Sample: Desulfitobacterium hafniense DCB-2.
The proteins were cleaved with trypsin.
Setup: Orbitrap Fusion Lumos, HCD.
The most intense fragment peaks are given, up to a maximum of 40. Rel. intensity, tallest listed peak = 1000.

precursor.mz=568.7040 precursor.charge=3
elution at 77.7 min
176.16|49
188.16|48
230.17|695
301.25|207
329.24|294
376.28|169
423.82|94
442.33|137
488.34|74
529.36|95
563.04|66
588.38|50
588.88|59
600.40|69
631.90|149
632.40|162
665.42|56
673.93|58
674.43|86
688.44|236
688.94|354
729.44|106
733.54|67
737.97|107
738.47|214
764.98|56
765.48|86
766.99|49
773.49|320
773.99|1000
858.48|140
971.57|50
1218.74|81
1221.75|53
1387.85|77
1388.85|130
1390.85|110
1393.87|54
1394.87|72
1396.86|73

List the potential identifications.
[+229.1629]-VLSAEEIK[+229.1629]K[+229.1629], high, 99%

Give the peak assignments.
376.28 -> y1 +K[+229.1629], 733.54 -> y2 +K[+229.1629], 423.82 -> y3++ +I, 488.34 -> y4++ +E, 588.38 -> y6++ +AE, 631.90 -> y7++ +S, 688.44 -> y8++ +L, 329.24 -> b1 +[+229.1629]-V, 442.33 -> b2 +L, 529.36 -> b3 +S, 600.40 -> b4 +A, 729.44 -> b5 +E, 858.48 -> b6 +E, 971.57 -> b7 +I, 301.25 -> a1, 230.17 -> whole tag, 588.88 -> y6++ M+1, 632.40 -> y7++ M+1, 688.94 -> y8++ M+1